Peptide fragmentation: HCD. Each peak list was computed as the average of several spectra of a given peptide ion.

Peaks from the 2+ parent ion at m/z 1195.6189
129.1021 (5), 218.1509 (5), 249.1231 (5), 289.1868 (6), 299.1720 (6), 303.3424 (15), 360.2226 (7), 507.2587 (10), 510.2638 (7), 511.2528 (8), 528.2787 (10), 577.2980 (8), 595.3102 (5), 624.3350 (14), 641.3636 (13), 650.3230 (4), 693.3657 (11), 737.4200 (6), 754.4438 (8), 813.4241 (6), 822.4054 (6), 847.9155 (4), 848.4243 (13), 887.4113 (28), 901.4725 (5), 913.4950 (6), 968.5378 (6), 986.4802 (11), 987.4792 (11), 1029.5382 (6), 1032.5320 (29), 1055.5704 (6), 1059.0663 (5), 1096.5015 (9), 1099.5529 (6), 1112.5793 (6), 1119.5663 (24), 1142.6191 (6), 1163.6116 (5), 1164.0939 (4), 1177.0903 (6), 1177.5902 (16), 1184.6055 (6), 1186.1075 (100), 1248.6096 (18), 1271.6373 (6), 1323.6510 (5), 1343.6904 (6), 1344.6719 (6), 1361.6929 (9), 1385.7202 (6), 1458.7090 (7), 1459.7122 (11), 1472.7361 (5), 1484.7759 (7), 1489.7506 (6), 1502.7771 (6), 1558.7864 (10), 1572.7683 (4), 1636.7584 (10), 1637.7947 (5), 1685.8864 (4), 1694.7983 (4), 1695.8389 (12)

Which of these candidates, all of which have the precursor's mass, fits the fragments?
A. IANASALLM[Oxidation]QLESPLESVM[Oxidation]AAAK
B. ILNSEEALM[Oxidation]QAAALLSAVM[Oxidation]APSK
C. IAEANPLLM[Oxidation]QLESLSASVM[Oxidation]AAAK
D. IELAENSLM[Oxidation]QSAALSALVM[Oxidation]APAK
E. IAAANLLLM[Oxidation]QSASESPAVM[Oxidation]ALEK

A, peptide IANASALLM[Oxidation]QLESPLESVM[Oxidation]AAAK. In terms of matched b and y ions, the counts are 20 for A, 0 for B, 5 for C, 1 for D and 5 for E.

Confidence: 99%
Fragment annotation: 129.1021 (y1-18), 218.1509 (y2), 289.1868 (y3), 299.1720 (b3), 360.2226 (y4), 507.2587 (y5), 510.2638 (b6-18), 511.2528 (b6-17), 528.2787 (b6), 624.3350 (b7-17), 641.3636 (b7), 693.3657 (y7), 737.4200 (b8-17), 754.4438 (b8), 822.4054 (y8), 901.4725 (b9), 968.5378 (y10-64), 1029.5382 (b10), 1032.5320 (y10), 1055.5704 (y11-64), 1119.5663 (y11), 1142.6191 (b11), 1163.6116 (precursor-64^2), 1164.0939 (precursor-64^2 13C), 1184.6055 (y12-64), 1248.6096 (y12), 1271.6373 (b12), 1343.6904 (y13-18), 1344.6719 (y13-17), 1361.6929 (y13), 1472.7361 (y14-17), 1489.7506 (y14), 1572.7683 (y15-64), 1636.7584 (y15), 1685.8864 (y16-64)